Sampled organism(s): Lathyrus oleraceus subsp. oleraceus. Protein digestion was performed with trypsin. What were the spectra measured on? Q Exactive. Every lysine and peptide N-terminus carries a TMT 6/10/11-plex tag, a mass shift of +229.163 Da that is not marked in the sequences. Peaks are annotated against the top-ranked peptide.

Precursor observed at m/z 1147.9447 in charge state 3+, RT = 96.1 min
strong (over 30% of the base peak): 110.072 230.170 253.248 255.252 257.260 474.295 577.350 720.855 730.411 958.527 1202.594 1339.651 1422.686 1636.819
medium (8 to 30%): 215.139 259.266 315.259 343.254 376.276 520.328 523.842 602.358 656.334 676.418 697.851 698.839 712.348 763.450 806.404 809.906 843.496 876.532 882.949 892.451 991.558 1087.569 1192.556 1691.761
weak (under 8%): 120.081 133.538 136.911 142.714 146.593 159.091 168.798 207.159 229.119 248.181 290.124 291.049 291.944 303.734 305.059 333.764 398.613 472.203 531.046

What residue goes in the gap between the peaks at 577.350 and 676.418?
Taking the difference yields 99.068, in agreement with valine (V), residue mass 99.068.

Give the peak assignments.
* 1422.686 = b10-H2O
* 1202.594 = b8
* 230.170 = tag ion
* 577.350 = y4
* 1339.651 = b9
* 110.072 = H immonium
* 1636.819 = b12-H2O
* 474.295 = b2
* 720.855 = b10^2
* 730.411 = b4
* 958.527 = b6
* 763.450 = y6
* 1087.569 = b7
* 991.558 = y8
* 343.254 = b1
* 843.496 = b5
* 376.276 = y1
* 876.532 = y7
* 602.358 = b3
* 882.949 = b13-H2O^2
* 520.328 = y3
* 676.418 = y5
* 215.139 = int(TL)
* 315.259 = a1
* 229.119 = int(ID)
* 159.091 = W immonium

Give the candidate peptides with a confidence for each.
IMQQIDEDHTLTQLANAWLDLSVGGSK
Confidence: secure, 99%

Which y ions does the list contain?
y1, y3, y4, y5, y6, y7 and y8.

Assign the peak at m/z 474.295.
You are looking at b2 at m/z 474.295, which corresponds to the first 2 residues (IM), charge 1+.

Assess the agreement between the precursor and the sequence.
Since the calculated m/z is 1147.9411, the error works out to +3.1 ppm.